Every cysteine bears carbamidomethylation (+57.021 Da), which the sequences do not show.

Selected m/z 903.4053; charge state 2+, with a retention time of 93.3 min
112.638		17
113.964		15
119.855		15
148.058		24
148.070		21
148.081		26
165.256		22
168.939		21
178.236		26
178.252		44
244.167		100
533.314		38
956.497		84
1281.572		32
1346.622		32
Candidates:
* TTQENM[Oxidation]EPYYFAAPK [90%]
Formula: C81H116N18O27S | Precursor error: -1.0 ppm | Explained intensity: 49% | Bonds covered: 4 of 14 | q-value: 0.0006 | Taxon: Caenorhabditis elegans | Neutral mass: 1804.796 Da | Residues the ladder does not order: T1-E4, N5-E7, P8-Y10, F11-A13, P14-K15
Assigned peaks: 244.167 y2 | 956.497 y8 | 533.314 y5 | 1346.622 y11

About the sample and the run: The sample was obtained from Caenorhabditis elegans. About 1,500 worms per replicate were lysed with SDS/guanidinium buffer, sonicated with glass beads, reduced, alkylated and digested by SP3. Label-free DDA HCD nanoLC-MS/MS used a 2 h gradient on a 50 cm C18 column with an Orbitrap Fusion Lumos. Recorded for this sample: material: whole body; genotype: wild type; treatment: Pseudomonas lurida MYb11; time: 12 h post L4 (young adult); medium: peptone-free medium plates. The proteins underwent trypsin digestion. Instrument: Orbitrap Fusion Lumos; fragmentation: HCD.